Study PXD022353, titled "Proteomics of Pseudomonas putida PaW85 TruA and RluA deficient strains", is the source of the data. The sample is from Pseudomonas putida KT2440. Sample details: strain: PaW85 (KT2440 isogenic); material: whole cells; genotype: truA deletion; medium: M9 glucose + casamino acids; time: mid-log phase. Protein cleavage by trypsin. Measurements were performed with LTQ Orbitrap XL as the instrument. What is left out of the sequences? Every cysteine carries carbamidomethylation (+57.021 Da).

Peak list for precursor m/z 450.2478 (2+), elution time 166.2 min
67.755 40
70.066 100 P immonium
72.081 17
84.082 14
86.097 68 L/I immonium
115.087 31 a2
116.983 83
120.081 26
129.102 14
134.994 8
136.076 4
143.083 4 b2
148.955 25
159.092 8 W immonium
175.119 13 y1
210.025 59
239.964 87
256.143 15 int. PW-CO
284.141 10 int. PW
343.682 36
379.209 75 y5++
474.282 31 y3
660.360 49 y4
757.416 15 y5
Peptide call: AAPWLWR - fairly high, 95%
Mods: none; Error: -0.3 ppm; Protein: D-lysine oxidase (amaD, Q88GX1); Measured neutral mass: 898.481 Da; Order not fixed by the main ion series: L5-W6